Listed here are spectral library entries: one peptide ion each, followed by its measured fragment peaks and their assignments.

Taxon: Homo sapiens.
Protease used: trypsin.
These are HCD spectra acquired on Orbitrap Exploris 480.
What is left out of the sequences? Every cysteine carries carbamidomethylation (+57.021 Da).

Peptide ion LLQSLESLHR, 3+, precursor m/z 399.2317
129.102; 21
130.087; 7
131.118; 14
133.086; 21
136.076; 19
144.081; 10
147.113; 14
149.075; 15
151.097; 6
169.049; 5
170.092; 8
171.077; 7
173.081; 7
173.129; 30 <internal SL-CO>
175.119; 55 <y1>
188.104; 7 <internal QS-CO>
195.123; 11
198.088; 14 <internal QS-H2O>
199.072; 6
199.181; 100 <a2>
201.124; 11 <internal SL>
215.139; 8 <internal LE-CO>
216.099; 11 <internal QS>
223.156; 25 <internal LH-CO>
225.124; 10 <internal LE-H2O>
226.365; 53
227.176; 19 <b2>
242.151; 16 <internal LQ>
243.134; 7 <internal LE>
251.151; 11 <internal LH>
256.652; 7 <y4^2+>
266.152; 6
270.183; 5
284.163; 5
292.078; 9
294.148; 6
311.172; 7 <internal LQS-H2O>
312.179; 36 <y2>
321.173; 6 <y5^2+>
329.184; 8 <internal LQS>
364.169; 18
377.716; 8 <y6^2+>
393.225; 13 <precursor-H2O^3+>
421.233; 13 <y7^2+>
425.263; 17 <y3>
467.246; 7
467.745; 14
476.255; 62 <y8-H2O^2+>
476.751; 47 <y8-NH3^2+>
506.311; 34
512.295; 63 <y4>
524.287; 6
529.311; 12
548.358; 38
570.311; 6
582.260; 6
623.326; 15 <y5-H2O>
641.338; 63 <y5>
661.440; 21
666.341; 32
683.318; 7
754.421; 34 <y6>
823.449; 6 <y7-H2O>
841.454; 56 <y7>
P(correct): 99%

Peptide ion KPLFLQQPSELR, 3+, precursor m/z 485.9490
159.092; 18
173.094; 14
173.128; 38
175.119; 65 <y1>
181.097; 29
183.149; 20
185.165; 67
187.108; 14
187.144; 38
197.129; 18
201.087; 22
201.125; 23
204.136; 19
211.145; 19
213.160; 23
215.140; 19
226.371; 77
229.098; 30
239.213; 26
244.166; 24
258.145; 22
262.140; 18
276.172; 49
286.141; 19
288.202; 26 <y2>
301.168; 17 <y5^2+>
310.249; 16
313.150; 19 <internal QPS>
316.113; 17
340.189; 25
371.211; 25
460.237; 22
468.173; 17
468.237; 21
472.281; 23
504.278; 20 <y4>
559.308; 22 <y9^2+>
560.280; 67
583.315; 16 <y5-H2O>
599.394; 31 <b5>
601.330; 100 <y5>
632.299; 28
644.445; 24
670.303; 24
685.359; 20
694.322; 19
698.359; 15
712.370; 14 <y6-NH3>
727.458; 23 <b6>
741.417; 28
742.403; 30
743.433; 20
756.365; 23
758.313; 36
769.402; 47
806.390; 21
823.401; 18
838.477; 21 <b7-NH3>
856.442; 16
857.391; 15
870.419; 20
873.421; 16
874.435; 16
875.412; 33
P(correct): 99%

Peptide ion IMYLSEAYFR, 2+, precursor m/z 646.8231
136.076; 55 <immonium Y>
147.113; 5
155.069; 4
158.093; 3 <y1-NH3>
165.102; 4
169.134; 61
173.129; 4 <internal LS-CO>
175.119; 16 <y1>
177.115; 3
191.118; 3
197.129; 7
198.088; 3
199.181; 4
200.140; 6
201.125; 6 <internal LS>
215.139; 4
217.137; 78 <a2>
226.120; 3
226.347; 8
226.381; 10
228.135; 4
228.171; 8
240.099; 5
243.135; 4
245.132; 45 <b2>
249.160; 20 <internal YL-CO>
267.117; 10 <internal MY-CO>
270.182; 5
277.156; 6 <internal YL>
295.112; 5 <internal MY>
308.107; 4
322.189; 4 <y2>
341.258; 3
408.195; 12 <b3>
485.252; 5 <y3>
533.270; 4
556.288; 17 <y4>
571.322; 8
589.310; 4
597.332; 6
623.348; 4
629.341; 3
685.332; 13 <y5>
702.402; 5
738.331; 3
752.395; 5
772.364; 77 <y6>
775.393; 3
777.391; 3
823.432; 12
851.423; 3
852.415; 4
872.500; 7
885.447; 50 <y7>
894.440; 4
952.476; 14
981.474; 7
985.585; 5
1030.505; 4 <y8-H2O>
1048.511; 100 <y8>
1065.558; 30
1094.566; 3
1095.548; 3
1179.555; 22 <y9>
P(correct): 99%

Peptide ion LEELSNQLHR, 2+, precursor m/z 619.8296
129.102; 8
133.086; 4
136.076; 10
147.113; 5
175.119; 37 <y1>
197.129; 5
212.104; 6
215.140; 79 <a2>
223.156; 5 <internal LH-CO>
226.365; 13
231.098; 3 <internal EE-CO>
240.098; 13
241.080; 5
243.135; 82 <b2>
251.151; 9 <internal LH>
259.093; 10 <internal EE>
260.198; 5
279.099; 7
312.180; 27 <y2>
344.182; 3 <a3>
346.225; 4
354.167; 4 <b3-H2O>
360.159; 5
372.177; 47 <b3>
377.702; 6 <y6^2+>
403.161; 6
404.148; 3
425.263; 14 <y3>
434.246; 9 <y7^2+>
457.268; 3 <a4>
481.250; 4
485.263; 4 <b4>
489.760; 16 <y8-H2O^2+>
498.766; 20 <y8^2+>
518.189; 59
545.282; 3
545.772; 5
553.322; 12 <y4>
554.279; 15 <b5-H2O>
563.287; 17 <y9^2+>
571.295; 3
601.332; 4
601.819; 3
602.318; 8
603.300; 4
610.824; 5 <precursor-H2O^2+>
611.317; 9 <precursor-NH3^2+>
650.337; 4 <y5-NH3>
667.365; 28 <y5>
736.389; 3 <y6-H2O>
737.373; 8 <y6-NH3>
754.397; 100 <y6>
814.395; 4 <b7>
850.458; 5 <y7-NH3>
867.482; 55 <y7>
874.428; 8
978.513; 8 <y8-H2O>
979.505; 10 <y8-NH3>
987.506; 5
989.460; 4
996.524; 94 <y8>
1064.540; 5 <b9>
1107.554; 4 <y9-H2O>
1125.569; 21 <y9>
P(correct): 99%

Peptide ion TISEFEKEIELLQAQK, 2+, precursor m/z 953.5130
155.070; 12
177.112; 9
183.149; 7
185.094; 7
185.128; 7
187.144; 37 <a2>
203.103; 12
215.139; 19 <b2>
217.083; 7
226.365; 100
233.165; 7
242.115; 23
258.145; 13 <y2-NH3>
260.125; 16
275.172; 9 <y2>
342.131; 14
345.215; 18
346.210; 20 <y3>
353.723; 10
373.209; 11
431.214; 7 <b4>
457.241; 7 <y4-NH3>
474.268; 13 <y4>
587.353; 12 <y5>
623.352; 7
700.445; 10
706.438; 49
707.450; 10
752.397; 12
806.953; 10
817.469; 7
819.526; 9
829.485; 14 <y7>
846.447; 20 <y14^2+>
865.484; 8
890.561; 15
942.566; 11 <y8>
945.012; 11
964.468; 11 <b8>
980.512; 14
1053.616; 10
1071.608; 17 <y9>
1077.548; 9 <b9>
1093.583; 9
1100.471; 9
1110.651; 16
1136.162; 10
1136.646; 35
1153.522; 9
1199.694; 14 <y10>
1200.737; 8
1206.584; 11 <b10>
1239.684; 10
1276.653; 33
1277.705; 89
1319.663; 10 <b11>
1328.743; 13 <y11>
1356.683; 11
1402.743; 12
1406.224; 9
1432.756; 9 <b12>
1475.817; 9 <y12>
1612.885; 26
1691.888; 9 <y14>
P(correct): 99%